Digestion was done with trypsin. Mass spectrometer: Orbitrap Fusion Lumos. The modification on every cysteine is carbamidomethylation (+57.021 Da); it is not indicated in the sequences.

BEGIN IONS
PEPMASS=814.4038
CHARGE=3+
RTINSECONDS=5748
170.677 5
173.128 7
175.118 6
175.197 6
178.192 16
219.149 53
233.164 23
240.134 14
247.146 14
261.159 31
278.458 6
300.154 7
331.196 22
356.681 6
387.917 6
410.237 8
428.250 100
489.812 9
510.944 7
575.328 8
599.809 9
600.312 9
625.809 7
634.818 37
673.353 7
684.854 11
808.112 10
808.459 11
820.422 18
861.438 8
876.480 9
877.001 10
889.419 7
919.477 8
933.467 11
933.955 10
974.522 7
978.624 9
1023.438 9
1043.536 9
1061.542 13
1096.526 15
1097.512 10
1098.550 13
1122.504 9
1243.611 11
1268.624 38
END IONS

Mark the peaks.
331.196 y3 +PSK; 428.250 y4 +P; 575.328 y5 +F; 933.467 y9; 1096.526 y10 +Y; 1243.611 y11 +F; 247.146 b2 +FV; 861.438 b7; 974.522 b8 +L; 1061.542 b9 +S; 599.809 b10^2 +H; 673.353 b11^2 +F; 933.955 b16^2; 410.237 y4-18; 1043.536 b9-18; 889.419 b15-18^2; 219.149 a2; 600.312 b10^2 13C

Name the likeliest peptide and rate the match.
  FVEKEDLLSHFYETGAFPPSK - 99%